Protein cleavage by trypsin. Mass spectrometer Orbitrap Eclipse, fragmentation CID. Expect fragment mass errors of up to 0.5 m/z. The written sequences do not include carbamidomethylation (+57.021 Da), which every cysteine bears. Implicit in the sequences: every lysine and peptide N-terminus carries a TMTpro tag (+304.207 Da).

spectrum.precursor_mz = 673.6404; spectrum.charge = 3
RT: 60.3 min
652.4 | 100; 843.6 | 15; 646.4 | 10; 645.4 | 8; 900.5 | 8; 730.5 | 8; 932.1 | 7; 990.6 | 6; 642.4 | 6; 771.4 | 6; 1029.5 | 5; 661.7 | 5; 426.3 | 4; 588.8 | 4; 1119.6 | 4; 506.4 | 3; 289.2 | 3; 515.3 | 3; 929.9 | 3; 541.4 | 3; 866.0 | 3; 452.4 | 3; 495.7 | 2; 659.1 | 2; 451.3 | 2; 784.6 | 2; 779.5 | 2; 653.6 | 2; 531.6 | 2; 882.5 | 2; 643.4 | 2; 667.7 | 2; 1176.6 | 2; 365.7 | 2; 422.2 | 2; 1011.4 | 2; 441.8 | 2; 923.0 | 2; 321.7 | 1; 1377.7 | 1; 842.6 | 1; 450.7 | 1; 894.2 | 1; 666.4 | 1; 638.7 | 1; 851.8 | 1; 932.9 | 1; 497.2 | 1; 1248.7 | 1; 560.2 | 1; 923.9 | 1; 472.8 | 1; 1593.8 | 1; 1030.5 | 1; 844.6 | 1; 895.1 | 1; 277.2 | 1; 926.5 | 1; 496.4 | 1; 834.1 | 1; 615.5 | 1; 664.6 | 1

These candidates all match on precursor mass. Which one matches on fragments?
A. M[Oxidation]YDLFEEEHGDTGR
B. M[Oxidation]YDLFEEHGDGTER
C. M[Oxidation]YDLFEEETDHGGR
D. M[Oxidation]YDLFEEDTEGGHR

Choice C (M[Oxidation]YDLFEEETDHGGR). b and y ions matched in the spectrum: 21 for A, 19 for B, 26 for C and 19 for D.

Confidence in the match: 99%
Peaks accounted for: 289.2: y3; 426.3: y4; 452.4: b1; 506.4: y9-18(2+); 515.3: y9(2+); 541.4: y5; 588.8: y10(2+); 642.4: y6; 643.4: y6 M+1; 645.4: y11(2+); 730.5: b3; 771.4: y7; 784.6: y13(2+); 843.6: b4; 844.6: b4 M+1; 866.0: b11(2+); 900.5: y8; 990.6: b5; 1029.5: y9; 1030.5: y9 M+1; 1119.6: b6; 1176.6: y10; 1248.7: b7; 1377.7: b8; 1593.8: b10